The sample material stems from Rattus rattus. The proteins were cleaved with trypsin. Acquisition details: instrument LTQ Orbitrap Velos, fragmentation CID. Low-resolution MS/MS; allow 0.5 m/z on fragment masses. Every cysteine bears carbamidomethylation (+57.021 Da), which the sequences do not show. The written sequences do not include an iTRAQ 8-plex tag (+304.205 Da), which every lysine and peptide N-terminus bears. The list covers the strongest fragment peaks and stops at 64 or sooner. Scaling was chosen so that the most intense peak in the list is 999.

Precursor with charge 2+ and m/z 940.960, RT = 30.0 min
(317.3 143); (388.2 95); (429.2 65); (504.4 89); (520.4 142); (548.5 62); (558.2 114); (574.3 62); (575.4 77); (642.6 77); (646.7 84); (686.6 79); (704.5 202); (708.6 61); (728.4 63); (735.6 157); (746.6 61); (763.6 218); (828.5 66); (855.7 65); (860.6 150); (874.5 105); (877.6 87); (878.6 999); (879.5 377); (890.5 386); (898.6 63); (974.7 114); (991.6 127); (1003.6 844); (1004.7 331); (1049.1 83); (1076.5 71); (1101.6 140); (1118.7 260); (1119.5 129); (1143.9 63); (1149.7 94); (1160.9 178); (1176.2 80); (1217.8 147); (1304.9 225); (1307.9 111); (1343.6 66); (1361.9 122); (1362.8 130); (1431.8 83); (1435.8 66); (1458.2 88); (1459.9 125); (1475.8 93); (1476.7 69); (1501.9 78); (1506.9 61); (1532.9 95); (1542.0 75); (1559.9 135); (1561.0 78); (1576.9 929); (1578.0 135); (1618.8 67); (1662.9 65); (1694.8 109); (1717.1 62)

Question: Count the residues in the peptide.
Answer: Residue count: 15.

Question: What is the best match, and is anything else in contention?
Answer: TNGSVDLGEEEEAAR (prob. 0.99)

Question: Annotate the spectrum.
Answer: {"317.3": "y3", "520.4": "b2", "575.4": "y5", "686.6": "y6-18", "704.5": "y6", "735.6": "a5", "746.6": "b5-17", "763.6": "b5", "860.6": "b6-18", "878.6": "b6", "879.5": "b6 iso1", "890.5": "y8", "974.7": "b7-17", "991.6": "b7", "1003.6": "y9", "1004.7": "y9 iso1", "1101.6": "y10-17", "1118.7": "y10", "1149.7": "a9", "1160.9": "b9-17", "1217.8": "y11", "1304.9": "y12", "1343.6": "y13-18", "1361.9": "y13", "1362.8": "y13 iso1", "1435.8": "b11", "1475.8": "y14", "1476.7": "y14 iso1", "1618.8": "b13-17"}